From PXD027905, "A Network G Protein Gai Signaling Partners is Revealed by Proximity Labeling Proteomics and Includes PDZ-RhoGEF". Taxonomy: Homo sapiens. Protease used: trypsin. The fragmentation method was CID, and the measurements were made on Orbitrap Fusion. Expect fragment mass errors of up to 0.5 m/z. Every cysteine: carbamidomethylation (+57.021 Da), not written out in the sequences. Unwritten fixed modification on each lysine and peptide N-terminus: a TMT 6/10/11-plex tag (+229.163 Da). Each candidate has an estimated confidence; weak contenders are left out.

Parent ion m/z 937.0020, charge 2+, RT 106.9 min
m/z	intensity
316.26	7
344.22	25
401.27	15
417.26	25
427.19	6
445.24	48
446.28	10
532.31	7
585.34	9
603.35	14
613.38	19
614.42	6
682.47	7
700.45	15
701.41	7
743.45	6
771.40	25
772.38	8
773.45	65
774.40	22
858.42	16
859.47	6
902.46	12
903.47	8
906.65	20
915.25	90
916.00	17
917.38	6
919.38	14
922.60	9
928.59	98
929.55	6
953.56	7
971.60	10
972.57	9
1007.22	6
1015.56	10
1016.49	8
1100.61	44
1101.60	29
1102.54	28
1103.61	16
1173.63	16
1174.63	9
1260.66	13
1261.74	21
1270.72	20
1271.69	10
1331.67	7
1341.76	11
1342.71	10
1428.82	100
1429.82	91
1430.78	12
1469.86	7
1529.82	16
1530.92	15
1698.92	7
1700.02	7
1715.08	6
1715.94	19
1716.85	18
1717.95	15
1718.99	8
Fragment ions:
532.31  y(5)
603.35  y(6) +A
773.45  y(8) +GL
902.46  y(9) +E
1015.56  y(10) +L
1173.63  y(12) +AS
1260.66  y(13) +S
1331.67  y(14) +A
1428.82  y(15) +P
1529.82  y(16) +T
344.22  b(1) +N
445.24  b(2) +T
613.38  b(4) +PA
700.45  b(5) +S
771.40  b(6) +A
858.42  b(7) +S
971.60  b(8) +L
1100.61  b(9) +E
1270.72  b(11) +GL
1341.76  b(12) +A
1469.86  b(13) +Q
1698.92  b(16) +TAG
427.19  b(2)-H2O
682.47  b(5)-H2O
953.56  b(8)-H2O
316.26  a(1)
417.26  a(2)
743.45  a(6)
585.34  a(4) or y(6)-H2O
446.28  b(2) iso1
614.42  b(4) iso1
701.41  b(5) iso1
772.38  b(6) iso1
774.40  y(8) iso1
859.47  b(7) iso1
903.47  y(9) iso1
1101.60  b(9) iso1
1174.63  y(12) iso1
1271.69  b(11) iso1
1342.71  b(12) iso1
1429.82  y(15) iso1
1530.92  y(16) iso1
1700.02  b(16) iso1
Likeliest peptide: NTPASASLEGLAQTAGR
Probability correct: 0.99
Modified residues: only the fixed ones
Molecular formula: C75[13C]4H134N23[15N]O28
Monoisotopic mass: 1871.9904 Da
Precursor error: -0.5 ppm
Bond coverage: 13 of 16
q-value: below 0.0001
Protein: Transmembrane protein 237 (TMEM237, Q96Q45)
Protein positions: 43-59
Taxon: Homo sapiens
Observed mass: 1871.989 Da
Residues the ladder does not order: G10-L11, T14-G16